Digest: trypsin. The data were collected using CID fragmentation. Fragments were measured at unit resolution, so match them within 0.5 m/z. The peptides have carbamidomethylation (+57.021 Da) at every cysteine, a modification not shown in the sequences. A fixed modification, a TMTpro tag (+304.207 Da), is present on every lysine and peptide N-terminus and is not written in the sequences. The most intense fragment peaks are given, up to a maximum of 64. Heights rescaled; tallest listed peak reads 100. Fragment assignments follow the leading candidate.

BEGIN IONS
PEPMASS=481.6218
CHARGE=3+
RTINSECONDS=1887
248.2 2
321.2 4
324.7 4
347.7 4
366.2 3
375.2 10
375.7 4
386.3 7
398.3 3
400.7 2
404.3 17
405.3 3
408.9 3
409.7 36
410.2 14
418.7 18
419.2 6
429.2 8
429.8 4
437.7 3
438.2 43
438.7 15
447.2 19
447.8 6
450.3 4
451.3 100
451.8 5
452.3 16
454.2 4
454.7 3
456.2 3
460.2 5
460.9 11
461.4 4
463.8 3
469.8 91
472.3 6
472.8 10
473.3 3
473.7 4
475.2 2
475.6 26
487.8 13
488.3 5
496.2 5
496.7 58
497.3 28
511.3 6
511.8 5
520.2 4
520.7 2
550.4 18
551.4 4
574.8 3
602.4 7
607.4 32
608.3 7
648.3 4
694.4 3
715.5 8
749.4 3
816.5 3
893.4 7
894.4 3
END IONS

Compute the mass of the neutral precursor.
Take the m/z, subtract 1.00728, multiply what remains by 3, and you get 1441.844 Da.

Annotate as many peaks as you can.
m/z 451.3: y1
m/z 550.4: y2
m/z 607.4: y3
m/z 694.4: y4
m/z 347.7: y4++
m/z 398.3: y5++
m/z 404.3: b1
m/z 648.3: b3
m/z 749.4: b4
m/z 375.2: b4++
m/z 418.7: b5++
m/z 893.4: b6
m/z 447.2: b6++
m/z 496.7: b7++
m/z 409.7: b5-H2O++
m/z 438.2: b6-H2O++
m/z 487.8: b7-H2O++
m/z 475.6: precursor-H2O+++
m/z 405.3: b1 13C
m/z 551.4: y2 13C
m/z 608.3: y3 13C
m/z 894.4: b6 13C

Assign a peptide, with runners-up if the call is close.
  VPM(ox)TSGVK - 99%

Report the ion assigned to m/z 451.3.
The peak at m/z 451.3 comes from y1, that is, the last residue (K), charge 1+.

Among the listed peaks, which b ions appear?
b1, b3, b4, b5, b6 and b7.